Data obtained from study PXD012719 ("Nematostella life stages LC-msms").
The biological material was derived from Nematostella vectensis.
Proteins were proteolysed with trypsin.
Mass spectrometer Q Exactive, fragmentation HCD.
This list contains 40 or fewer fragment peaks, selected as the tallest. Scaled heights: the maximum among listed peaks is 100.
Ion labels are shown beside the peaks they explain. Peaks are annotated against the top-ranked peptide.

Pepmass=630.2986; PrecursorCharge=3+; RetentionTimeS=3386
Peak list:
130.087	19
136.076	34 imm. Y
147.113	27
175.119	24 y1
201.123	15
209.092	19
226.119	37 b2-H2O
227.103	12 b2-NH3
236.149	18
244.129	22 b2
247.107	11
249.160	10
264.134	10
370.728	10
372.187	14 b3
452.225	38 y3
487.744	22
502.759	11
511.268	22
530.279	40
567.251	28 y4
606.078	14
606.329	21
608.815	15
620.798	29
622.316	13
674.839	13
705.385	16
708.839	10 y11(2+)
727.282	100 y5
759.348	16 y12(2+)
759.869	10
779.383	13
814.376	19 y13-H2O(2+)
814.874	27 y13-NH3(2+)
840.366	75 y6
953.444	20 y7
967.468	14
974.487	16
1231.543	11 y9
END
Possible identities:
  DKQTGKDYLLC[Carbamidomethyl]DYNR (0.99)
Mass error: -2.4 ppm
Explained intensity: 54%
Neutral mass: 1887.874 Da
Order not fixed by the main ion series: D1-K2, G5-K6, D7-Y8, Y13-N14